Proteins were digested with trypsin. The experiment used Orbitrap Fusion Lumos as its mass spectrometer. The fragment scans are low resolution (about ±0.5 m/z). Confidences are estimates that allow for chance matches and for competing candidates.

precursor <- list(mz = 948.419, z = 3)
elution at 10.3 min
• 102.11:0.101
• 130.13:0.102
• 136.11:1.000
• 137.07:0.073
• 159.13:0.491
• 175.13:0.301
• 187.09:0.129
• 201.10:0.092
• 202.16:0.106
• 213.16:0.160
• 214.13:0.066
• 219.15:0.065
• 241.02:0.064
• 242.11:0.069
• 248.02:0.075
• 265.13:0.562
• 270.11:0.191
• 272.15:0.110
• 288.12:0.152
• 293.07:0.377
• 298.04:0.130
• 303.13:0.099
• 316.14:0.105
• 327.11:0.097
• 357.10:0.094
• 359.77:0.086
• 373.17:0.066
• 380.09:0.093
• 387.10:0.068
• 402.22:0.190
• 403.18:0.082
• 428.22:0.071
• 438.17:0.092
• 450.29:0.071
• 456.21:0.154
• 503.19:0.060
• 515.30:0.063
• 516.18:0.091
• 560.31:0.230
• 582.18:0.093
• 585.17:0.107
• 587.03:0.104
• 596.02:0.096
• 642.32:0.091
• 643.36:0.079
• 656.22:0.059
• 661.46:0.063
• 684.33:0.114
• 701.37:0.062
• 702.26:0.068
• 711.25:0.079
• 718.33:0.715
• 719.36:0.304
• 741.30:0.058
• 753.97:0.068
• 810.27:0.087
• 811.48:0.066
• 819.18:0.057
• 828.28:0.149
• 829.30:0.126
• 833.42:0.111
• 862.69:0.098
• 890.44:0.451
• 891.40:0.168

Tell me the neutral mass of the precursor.
Taking the proton mass 1.00728 off the m/z and then multiplying by 3 gives 2842.235 Da.

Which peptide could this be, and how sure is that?
YESGPDGGEEVSMSVEWNGDGTGSLKR
How sure: 0.99

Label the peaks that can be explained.
136.11 is imm Y; 159.13 is imm W; 175.13 is y(1); 265.13 is a(2); 293.07 is b(2); 303.13 is y(2); 359.77 is y(7)++; 380.09 is b(3); 516.18 is b(5)-H2O; 560.31 is y(5); 596.02 is y(11)++; 661.46 is y(6); 718.33 is y(7); 719.36 is y(7) iso1; 833.42 is y(8); 862.69 is y(16)++; 890.44 is y(9); 891.40 is y(9) iso1